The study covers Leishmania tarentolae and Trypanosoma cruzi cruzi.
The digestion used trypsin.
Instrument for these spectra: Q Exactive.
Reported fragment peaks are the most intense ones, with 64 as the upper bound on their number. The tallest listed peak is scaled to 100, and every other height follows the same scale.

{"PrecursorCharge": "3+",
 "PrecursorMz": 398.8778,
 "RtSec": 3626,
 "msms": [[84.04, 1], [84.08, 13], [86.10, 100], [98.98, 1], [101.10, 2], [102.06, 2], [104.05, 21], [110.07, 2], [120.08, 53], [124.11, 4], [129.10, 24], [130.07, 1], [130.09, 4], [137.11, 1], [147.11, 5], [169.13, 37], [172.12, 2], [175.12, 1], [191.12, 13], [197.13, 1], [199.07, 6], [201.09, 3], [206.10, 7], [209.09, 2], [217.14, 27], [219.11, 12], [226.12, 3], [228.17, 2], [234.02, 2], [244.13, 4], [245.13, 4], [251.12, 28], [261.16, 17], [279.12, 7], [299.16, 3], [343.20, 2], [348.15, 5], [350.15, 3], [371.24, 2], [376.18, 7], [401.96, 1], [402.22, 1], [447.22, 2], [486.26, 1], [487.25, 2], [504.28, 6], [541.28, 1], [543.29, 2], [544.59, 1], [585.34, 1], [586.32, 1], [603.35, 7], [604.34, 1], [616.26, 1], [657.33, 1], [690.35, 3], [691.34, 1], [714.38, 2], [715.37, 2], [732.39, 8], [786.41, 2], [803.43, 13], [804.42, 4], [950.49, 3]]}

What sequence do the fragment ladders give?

Precursor (3+) at m/z 398.8778: neutral mass 1193.612 Da.

y series (read from the C-terminus; start 19.018, water plus a proton):
y1 147.11: +128.09 = K
y2 261.16: +114.05 = N
y3 376.18: +115.02 = D
y4 504.28: +128.10 = K
y5 603.35: +99.07 = V
y6 732.39: +129.04 = E
y7 803.43: +71.04 = A
y8 950.49: +147.06 = F
Interval from the last y ion to the full peptide (MH+): 244.13 = a gap that may be F + P, or L/I + M (this step gives no order)

b series, read from the N-terminus, beginning at a proton (1.007):
b2 245.13: +244.12 = a gap that may be F + P, or L/I + M (this step gives no order)
b? 691.34: +446.21 = a gap, left open

Reading, N- to C-terminus: [244.12 Da]FAEVKDNK (unresolved stretches are given as masses).

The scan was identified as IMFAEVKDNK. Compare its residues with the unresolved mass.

IM weighs 244.125, for the gap of 244.12.
Calculated mass 1193.611 Da; observed 1193.612 Da.

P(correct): 99%
Identified fragments: 84.04 Imm-E-H2O | 84.08 Imm-K-NH3 | 86.10 Imm-L/I | 102.06 Imm-E | 104.05 Imm-M | 120.08 Imm-F | 129.10 y1-H2O | 130.09 y1-NH3 | 147.11 y1 | 191.12 internal FA-CO | 201.09 internal AE | 217.14 a2 | 219.11 internal FA | 228.17 internal VK | 244.13 y2-NH3 | 245.13 b2 | 251.12 internal MF-CO | 261.16 y2 | 279.12 internal MF | 343.20 internal VKD | 348.15 internal FAE | 350.15 internal MFA | 376.18 y3 | 402.22 y7^2 | 447.22 internal FAEV | 486.26 y4-H2O | 487.25 y4-NH3 | 504.28 y4 | 541.28 y9^2 | 585.34 y5-H2O | 586.32 y5-NH3 | 603.35 y5 | 691.34 b6 | 714.38 y6-H2O | 715.37 y6-NH3 | 732.39 y6 | 786.41 y7-NH3 | 803.43 y7 | 950.49 y8